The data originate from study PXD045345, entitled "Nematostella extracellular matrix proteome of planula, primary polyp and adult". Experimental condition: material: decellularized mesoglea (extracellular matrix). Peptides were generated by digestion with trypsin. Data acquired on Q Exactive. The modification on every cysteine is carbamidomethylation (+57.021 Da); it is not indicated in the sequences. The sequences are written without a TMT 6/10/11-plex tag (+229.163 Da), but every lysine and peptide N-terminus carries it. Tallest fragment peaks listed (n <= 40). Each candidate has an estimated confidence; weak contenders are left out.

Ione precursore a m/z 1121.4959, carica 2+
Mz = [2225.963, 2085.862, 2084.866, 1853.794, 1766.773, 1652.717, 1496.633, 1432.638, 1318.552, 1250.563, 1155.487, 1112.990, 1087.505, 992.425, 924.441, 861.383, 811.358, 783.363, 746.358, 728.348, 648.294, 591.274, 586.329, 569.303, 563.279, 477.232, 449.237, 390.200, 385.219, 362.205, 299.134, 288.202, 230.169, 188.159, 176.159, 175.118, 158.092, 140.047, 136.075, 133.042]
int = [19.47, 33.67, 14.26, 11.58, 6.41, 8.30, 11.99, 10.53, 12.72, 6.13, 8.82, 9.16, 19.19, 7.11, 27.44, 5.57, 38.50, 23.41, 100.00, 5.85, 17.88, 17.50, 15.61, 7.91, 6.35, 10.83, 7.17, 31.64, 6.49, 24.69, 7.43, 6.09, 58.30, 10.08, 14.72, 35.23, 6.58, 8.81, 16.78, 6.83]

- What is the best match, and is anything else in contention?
  CSNGYIYYMDCPSNLR (99%)

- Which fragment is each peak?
  m/z 746.358: y6
m/z 230.169: cleaved tag
m/z 811.358: b5
m/z 175.118: y1
m/z 390.200: b1
m/z 924.441: b6
m/z 362.205: a1
m/z 783.363: a5
m/z 1087.505: b7
m/z 648.294: b4
m/z 591.274: b3
m/z 136.075: imm Y
m/z 586.329: y5
m/z 1318.552: y10
m/z 1496.633: b10
m/z 477.232: b2
m/z 1112.990: p-NH3^2+
m/z 1155.487: y9
m/z 569.303: y5-NH3
m/z 299.134: PSN internal
m/z 449.237: a2
m/z 992.425: y8
m/z 133.042: imm C(cam)
m/z 158.092: y1-NH3
m/z 385.219: y3-NH3
m/z 563.279: a3
m/z 1250.563: b8
m/z 288.202: y2
m/z 728.348: y6-H2O
m/z 861.383: y7

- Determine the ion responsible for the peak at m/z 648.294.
  The annotation at m/z 648.294 is b4, which stands for the first 4 residues (CSNG), charge 1+.